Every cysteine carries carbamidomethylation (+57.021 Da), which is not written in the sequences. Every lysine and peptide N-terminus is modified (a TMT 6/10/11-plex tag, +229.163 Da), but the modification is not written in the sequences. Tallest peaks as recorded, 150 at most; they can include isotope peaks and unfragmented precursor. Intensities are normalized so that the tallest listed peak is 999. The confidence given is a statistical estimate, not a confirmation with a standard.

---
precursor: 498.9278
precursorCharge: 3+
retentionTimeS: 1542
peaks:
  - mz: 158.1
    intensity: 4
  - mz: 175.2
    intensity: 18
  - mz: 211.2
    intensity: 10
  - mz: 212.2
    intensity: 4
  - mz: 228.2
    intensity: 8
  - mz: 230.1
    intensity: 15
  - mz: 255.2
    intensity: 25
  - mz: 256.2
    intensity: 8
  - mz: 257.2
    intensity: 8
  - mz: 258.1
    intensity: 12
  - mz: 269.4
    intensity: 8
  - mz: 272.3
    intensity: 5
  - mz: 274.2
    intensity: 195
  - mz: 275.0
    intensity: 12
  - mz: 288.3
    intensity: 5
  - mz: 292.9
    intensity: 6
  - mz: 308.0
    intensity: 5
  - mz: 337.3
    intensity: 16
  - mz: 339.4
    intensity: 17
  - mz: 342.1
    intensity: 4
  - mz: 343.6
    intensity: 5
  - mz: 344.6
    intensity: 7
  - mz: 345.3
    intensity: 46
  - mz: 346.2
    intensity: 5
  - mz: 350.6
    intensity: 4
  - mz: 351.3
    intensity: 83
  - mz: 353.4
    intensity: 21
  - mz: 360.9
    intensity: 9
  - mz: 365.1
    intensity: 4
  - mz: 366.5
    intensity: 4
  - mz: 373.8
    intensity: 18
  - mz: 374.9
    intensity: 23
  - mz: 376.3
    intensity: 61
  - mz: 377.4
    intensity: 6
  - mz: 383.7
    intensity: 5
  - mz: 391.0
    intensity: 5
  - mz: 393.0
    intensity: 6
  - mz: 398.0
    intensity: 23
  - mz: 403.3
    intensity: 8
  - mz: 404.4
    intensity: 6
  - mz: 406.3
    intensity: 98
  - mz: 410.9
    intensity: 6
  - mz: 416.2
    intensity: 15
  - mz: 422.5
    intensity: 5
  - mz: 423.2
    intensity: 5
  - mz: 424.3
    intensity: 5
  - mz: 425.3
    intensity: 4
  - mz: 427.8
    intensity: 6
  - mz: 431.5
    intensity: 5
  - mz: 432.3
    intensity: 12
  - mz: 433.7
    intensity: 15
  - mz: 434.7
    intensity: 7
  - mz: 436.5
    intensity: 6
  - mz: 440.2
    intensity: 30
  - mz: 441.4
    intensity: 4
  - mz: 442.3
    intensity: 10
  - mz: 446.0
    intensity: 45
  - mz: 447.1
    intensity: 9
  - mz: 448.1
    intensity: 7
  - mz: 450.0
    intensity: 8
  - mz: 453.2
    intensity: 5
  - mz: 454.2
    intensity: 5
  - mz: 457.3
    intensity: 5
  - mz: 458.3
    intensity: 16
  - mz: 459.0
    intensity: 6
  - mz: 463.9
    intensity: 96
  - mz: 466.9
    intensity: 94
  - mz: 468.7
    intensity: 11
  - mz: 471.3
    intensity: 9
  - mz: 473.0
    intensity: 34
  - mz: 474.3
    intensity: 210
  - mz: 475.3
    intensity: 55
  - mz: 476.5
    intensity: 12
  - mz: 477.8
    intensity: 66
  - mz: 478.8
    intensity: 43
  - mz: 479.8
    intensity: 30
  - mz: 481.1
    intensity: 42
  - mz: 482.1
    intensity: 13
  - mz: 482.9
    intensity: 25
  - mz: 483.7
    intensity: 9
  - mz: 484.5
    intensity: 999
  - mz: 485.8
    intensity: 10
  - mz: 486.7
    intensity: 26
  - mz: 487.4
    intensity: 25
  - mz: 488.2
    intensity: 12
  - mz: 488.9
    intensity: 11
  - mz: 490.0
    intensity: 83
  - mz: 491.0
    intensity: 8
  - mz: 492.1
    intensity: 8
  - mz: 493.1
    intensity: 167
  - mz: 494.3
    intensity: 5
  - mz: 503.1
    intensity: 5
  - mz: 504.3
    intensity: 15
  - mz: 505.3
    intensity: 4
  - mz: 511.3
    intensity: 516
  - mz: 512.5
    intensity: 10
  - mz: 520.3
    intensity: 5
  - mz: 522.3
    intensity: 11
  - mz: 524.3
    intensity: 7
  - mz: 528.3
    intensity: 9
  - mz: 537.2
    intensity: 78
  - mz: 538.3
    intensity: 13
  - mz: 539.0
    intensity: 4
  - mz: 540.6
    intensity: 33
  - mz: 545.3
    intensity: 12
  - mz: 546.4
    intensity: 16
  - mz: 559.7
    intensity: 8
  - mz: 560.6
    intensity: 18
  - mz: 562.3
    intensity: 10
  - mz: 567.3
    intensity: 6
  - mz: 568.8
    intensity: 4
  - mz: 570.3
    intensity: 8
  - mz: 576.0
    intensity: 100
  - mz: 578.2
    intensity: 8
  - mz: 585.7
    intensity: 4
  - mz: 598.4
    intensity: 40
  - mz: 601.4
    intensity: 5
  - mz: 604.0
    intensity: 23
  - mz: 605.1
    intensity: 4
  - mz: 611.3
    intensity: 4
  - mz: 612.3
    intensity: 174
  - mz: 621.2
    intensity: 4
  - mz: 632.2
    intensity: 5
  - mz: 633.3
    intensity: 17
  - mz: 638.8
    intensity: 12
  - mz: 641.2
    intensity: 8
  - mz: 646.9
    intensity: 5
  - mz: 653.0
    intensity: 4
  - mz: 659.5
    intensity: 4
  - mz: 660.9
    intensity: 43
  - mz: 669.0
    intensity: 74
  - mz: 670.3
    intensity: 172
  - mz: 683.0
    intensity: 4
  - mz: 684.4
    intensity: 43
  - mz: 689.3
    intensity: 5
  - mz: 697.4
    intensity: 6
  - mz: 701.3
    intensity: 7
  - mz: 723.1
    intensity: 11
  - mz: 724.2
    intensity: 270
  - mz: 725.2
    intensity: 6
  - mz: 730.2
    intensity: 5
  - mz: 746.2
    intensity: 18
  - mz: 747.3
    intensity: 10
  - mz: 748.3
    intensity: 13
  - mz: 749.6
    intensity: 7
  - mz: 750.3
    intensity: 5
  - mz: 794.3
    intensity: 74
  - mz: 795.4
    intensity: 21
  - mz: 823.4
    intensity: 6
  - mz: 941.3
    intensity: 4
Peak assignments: 440.2 y4; 537.2 y5 +P; 794.3 y7 +PC; 398.0 y7(2+); 511.3 y9(2+) +AR; 576.0 y10(2+) +E; 345.3 b1 +D; 474.3 b2 +E; 351.3 b4(2+) +AR; 612.3 b9(2+); 660.9 b10(2+) +P; 255.2 y2-17; 493.1 prec-18(3+); 441.4 y4 13C; 475.3 b2 13C; 538.3 y5 13C; 795.4 y7 13C
Putative peptide: DEARPCPPAPR (99%)
Modified residues: only the fixed ones
Molecular formula: C60[13C]4H104N19[15N]O19S
Calculated mass: 1493.7612 Da
Share of listed intensity explained: 32%
Protein: Protocadherin-16 (Dchs1, E9PVD3)
Location: 3181-3191
Organism: Mus musculus
Residues the ladder does not order: A3-R4, P5-C6, P8-A9

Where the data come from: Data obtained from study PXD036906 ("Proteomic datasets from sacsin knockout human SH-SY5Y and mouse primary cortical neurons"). Material from Mus musculus was analysed. Protease used: trypsin. Ion dissociation was performed by CID. The fragment scans are low resolution (about ±0.5 m/z).